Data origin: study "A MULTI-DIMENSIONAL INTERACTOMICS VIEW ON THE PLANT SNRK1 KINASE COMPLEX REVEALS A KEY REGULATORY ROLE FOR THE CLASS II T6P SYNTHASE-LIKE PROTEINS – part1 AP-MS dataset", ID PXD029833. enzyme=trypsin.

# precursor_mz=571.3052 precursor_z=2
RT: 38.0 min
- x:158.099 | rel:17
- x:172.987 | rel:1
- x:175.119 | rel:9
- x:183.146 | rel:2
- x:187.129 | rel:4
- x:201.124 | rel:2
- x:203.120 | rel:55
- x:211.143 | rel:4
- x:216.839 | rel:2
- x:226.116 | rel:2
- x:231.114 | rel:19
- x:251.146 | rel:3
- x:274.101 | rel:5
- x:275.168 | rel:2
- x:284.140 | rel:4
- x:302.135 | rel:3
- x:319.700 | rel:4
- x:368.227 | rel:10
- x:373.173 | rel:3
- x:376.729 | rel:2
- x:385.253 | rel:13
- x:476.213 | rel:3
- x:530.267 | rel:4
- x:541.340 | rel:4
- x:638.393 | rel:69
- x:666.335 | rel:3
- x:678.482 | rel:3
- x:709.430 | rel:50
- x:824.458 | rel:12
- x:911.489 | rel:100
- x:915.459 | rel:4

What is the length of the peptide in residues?
11 residues long.

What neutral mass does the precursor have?
From (m/z − 1.00728) × 2 we get 1140.596 Da.

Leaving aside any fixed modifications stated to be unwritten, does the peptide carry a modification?
Modifications to report: none.

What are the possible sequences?
MVSDAPGVPLR
P(correct): 0.99

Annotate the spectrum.
mz,ion
175.119,y1
183.146,int(PL-CO)
203.120,a2
211.143,int(PL)
226.116,int(APG)
231.114,b2
274.101,int(SDA)
302.135,int(VSD)
319.700,y6²⁺
368.227,y3-NH3
385.253,y3
541.340,y5
638.393,y6
709.430,y7
824.458,y8
911.489,y9

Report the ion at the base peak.
The ion observed at m/z 911.489 is y9. It represents the last 9 residues (SDAPGVPLR), charge 1+.

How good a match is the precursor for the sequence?
Calculation gives m/z 571.3053, hence an error of -0.2 ppm.

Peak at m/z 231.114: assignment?
Peak at m/z 231.114, assigned b2: the first 2 residues (MV), charge 1+.